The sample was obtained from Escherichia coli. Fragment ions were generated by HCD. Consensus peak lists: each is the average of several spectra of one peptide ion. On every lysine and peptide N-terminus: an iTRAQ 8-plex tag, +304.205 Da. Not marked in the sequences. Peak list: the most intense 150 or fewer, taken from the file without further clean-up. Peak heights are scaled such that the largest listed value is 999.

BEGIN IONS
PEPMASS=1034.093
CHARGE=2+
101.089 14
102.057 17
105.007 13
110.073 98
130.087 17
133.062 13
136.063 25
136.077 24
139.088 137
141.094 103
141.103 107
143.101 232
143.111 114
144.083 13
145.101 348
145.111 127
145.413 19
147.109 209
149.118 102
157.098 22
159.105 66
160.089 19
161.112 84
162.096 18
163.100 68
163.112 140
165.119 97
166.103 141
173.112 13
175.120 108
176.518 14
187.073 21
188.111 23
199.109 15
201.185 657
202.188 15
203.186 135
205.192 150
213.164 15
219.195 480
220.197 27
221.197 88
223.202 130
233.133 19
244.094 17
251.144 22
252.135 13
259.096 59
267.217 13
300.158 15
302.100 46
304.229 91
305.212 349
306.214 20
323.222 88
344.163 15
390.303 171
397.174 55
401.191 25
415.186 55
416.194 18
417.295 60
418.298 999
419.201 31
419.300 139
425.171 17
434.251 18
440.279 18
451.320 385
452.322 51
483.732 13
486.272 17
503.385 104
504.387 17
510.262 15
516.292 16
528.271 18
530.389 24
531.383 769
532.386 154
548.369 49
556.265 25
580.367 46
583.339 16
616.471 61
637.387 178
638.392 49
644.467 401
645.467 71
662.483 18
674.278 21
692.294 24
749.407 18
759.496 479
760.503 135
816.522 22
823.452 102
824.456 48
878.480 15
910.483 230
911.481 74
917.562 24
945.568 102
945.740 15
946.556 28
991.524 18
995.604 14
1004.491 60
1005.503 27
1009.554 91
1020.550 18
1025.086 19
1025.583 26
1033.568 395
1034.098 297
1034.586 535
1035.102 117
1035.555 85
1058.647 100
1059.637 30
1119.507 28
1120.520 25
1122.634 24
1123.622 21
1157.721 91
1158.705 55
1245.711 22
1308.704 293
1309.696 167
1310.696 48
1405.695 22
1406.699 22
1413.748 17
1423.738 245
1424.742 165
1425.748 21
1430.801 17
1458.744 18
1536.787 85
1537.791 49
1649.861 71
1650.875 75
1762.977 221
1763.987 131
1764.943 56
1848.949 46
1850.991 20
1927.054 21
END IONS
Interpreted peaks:
mz,ion
418.298,b1+
531.383,b2+
1034.586,prec++ 13C
759.496,b4+
644.467,b3+
451.320,y1+
305.212,whole tag
1034.098,prec++
1308.704,y10+
1423.738,y11+
910.483,y6+
637.387,y3+
390.303,a1+
1309.696,y10+ 13C
1424.742,y11+ 13C
532.386,b2+ 13C
419.300,b1+ 13C
760.503,b4+ 13C
1035.102,prec++ 13C2
503.385,a2+
823.452,y5+
945.568,b6+
1058.647,b7+
1009.554,y7+
1157.721,b8+
911.481,y6+ 13C
645.467,b3+ 13C
616.471,a3+
415.186,internal IN[Deamidated]GE
452.322,y1+ 13C
638.392,y3+ 13C
824.456,y5+ 13C
1310.696,y10+ 13C2
302.100,internal N[Deamidated]GE
580.367,y2+
1059.637,b7+ 13C
946.556,b6+ 13C
1025.583,prec-H2O++ 13C
1122.634,y8+
917.562,a6+
1406.699,y11-NH3+
816.522,b5+
187.073,internal GE
1425.748,y11+ 13C2
1123.622,y8+ 13C
306.214,whole tag 13C
1025.086,prec-H2O++
749.407,y4-NH3+
416.194,internal IN[Deamidated]GE 13C
1430.801,b11+
244.094,internal GEG
504.387,a2+ 13C
102.057,imm(E)
300.158,internal GEL
213.164,internal LV
Suggested sequence: LLIN[Deamidated]GELVSGEGEK
Posterior probability: 0.99
Order taken from the database: G10-E11